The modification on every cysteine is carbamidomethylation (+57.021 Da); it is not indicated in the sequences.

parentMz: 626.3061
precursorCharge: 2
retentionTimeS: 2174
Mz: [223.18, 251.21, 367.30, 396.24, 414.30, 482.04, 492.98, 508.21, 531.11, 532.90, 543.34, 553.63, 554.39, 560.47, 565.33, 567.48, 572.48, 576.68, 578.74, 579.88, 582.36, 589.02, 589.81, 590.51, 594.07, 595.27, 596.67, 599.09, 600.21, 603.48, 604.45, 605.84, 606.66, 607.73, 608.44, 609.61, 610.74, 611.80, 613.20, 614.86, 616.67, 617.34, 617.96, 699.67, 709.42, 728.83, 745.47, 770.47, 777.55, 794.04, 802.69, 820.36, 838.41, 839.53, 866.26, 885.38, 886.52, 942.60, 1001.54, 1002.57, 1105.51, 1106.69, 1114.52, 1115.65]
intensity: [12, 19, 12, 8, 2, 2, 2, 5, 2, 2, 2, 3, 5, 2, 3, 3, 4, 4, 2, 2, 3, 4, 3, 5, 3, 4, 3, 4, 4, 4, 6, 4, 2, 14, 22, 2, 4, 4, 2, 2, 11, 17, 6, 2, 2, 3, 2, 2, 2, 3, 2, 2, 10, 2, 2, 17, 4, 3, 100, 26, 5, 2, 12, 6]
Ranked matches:
1. HIYENIDGYK (high)
Modified residues: none | Chemical formula: C57H82N14O18 | Monoisotopic mass: 1250.5932 Da | Precursor error: +3.6 ppm | Intensity explained: 59% | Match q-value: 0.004 | Protein match: Ty transcription activator TEC1 (TEC1, P18412) | Position in protein: 304-313 | Organism: Saccharomyces cerevisiae | Observed mass: 1250.598 Da
Fragment annotation:
- 223.18: a2
- 251.21: b2
- 367.30: y3
- 396.24: b3-H2O
- 595.27: y5
- 617.34: precursor-H2O++
- 709.42: y6
- 838.41: y7
- 839.53: y7 13C
- 885.38: b7
- 886.52: b7 13C
- 1001.54: y8
- 1002.57: y8 13C
- 1105.51: b9
- 1106.69: b9 13C
- 1114.52: y9
- 1115.65: y9 13C

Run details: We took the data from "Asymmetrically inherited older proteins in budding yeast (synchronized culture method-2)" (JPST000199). Material from Saccharomyces cerevisiae was analysed. The sample: run type: fraction series; material: mother cells; time: one synchronized cell cycle from virgin G1 cells; fraction: 6. The proteins were cleaved with trypsin. The mass spectrometer was LTQ Orbitrap. Low-resolution MS/MS; allow 0.5 m/z on fragment masses.